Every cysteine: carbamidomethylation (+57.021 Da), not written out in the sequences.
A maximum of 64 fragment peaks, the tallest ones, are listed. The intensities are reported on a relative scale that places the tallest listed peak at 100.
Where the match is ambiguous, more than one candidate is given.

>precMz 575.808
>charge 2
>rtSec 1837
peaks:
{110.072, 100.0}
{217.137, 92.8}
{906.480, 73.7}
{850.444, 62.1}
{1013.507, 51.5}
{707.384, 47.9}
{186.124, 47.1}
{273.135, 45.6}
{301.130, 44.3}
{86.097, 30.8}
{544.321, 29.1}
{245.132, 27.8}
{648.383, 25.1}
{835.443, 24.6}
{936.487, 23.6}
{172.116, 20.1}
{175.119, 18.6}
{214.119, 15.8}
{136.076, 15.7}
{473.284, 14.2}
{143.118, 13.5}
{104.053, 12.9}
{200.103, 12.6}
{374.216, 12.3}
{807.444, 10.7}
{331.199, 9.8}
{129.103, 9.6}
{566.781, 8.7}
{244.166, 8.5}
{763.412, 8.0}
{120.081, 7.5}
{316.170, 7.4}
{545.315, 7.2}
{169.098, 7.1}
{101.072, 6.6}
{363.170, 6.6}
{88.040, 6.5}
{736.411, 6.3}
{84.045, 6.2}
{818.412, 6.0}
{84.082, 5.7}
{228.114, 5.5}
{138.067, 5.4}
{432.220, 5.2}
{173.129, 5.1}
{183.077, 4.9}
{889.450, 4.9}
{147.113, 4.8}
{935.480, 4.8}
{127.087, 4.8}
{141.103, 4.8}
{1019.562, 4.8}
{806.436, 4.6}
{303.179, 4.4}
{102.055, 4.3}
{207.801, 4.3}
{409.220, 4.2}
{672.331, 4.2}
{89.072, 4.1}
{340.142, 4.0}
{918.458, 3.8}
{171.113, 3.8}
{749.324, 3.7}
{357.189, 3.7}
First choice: MIAQYAVAGAR
Match probability: 99%
Other possibilities: none close
Monoisotopic mass: 1149.5965 Da; Explained intensity: 42%; Measured neutral mass: 1149.601 Da; Order not fixed by the main ion series: G9-A10
Marked peaks: 217.137 -> a_2, 906.480 -> y_9, 707.384 -> y_7, 86.097 -> imm(L/I), 544.321 -> y_6, 245.132 -> b_2, 835.443 -> y_8, 175.119 -> y_1, 136.076 -> imm(Y), 473.284 -> y_5, 104.053 -> imm(M), 200.103 -> internal AGA, 374.216 -> y_4, 316.170 -> b_3, 101.072 -> imm(Q), 363.170 -> internal AQY, 84.045 -> imm(Q-NH3), 818.412 -> y_8-NH3, 889.450 -> y_9-NH3, 1019.562 -> y_10, 303.179 -> y_3, 357.189 -> y_4-NH3
Looks chimeric with: HYSDFVLNR [z=2] - 301.130 -> b_2, 648.383 -> y_5, 749.324 -> b_6, 763.412 -> y_6, 850.444 -> y_7, 1013.507 -> y_8

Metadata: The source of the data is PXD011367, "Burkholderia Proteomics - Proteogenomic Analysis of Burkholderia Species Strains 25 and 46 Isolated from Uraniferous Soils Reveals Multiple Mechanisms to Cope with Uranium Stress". The sample was prepared from Burkholderia sp. H5.7(2011). Sample conditions: strain: SRS-46; genome: SAMN08567954; material: cells; treatment: untreated (no uranium); dose: 0 µM uranium; time: 1 day; medium: 4 M medium with 0.04% yeast extract. The peptides come from proteins digested with trypsin. Acquisition was done on Q Exactive.